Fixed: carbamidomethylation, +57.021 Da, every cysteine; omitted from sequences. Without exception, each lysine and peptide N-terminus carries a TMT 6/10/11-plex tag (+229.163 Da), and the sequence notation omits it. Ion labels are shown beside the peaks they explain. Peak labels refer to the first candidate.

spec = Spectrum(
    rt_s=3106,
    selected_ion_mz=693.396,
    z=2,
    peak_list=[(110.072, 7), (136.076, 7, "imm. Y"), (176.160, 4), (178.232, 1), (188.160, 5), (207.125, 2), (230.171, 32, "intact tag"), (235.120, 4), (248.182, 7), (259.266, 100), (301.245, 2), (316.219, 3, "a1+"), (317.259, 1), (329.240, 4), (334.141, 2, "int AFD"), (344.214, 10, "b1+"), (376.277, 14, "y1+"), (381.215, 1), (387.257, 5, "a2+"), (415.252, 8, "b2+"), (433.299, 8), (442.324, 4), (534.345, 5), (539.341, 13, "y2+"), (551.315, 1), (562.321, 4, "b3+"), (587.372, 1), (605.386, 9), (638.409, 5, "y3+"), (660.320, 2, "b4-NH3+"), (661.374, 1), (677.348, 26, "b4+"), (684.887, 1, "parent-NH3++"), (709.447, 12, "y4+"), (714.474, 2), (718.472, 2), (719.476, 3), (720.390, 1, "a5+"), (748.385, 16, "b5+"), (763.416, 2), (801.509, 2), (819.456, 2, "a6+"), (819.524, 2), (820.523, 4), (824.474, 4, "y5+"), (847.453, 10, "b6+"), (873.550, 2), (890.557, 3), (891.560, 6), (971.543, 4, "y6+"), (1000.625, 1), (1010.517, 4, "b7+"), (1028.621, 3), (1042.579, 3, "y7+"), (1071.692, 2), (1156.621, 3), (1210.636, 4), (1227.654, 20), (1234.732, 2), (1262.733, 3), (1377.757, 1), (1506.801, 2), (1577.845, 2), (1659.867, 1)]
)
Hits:
1) NAFDAVYK (99%)
Modified residues: only the fixed ones | Formula: C59[13C]8H102N12[15N]2O17 | Theoretical neutral mass: 1384.7756 Da | Bond coverage: 7 of 7 | Residues whose order the peaks leave open: none

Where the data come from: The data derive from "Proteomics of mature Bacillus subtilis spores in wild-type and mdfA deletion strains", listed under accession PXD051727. The sample derives from Bacillus subtilis PY79. Recorded for this sample: strain: PY79; material: mature spores; extract: high pH reversed-phase peptide fraction; fraction: 4. Protein digestion was performed with trypsin. Acquisition was done on Orbitrap Fusion.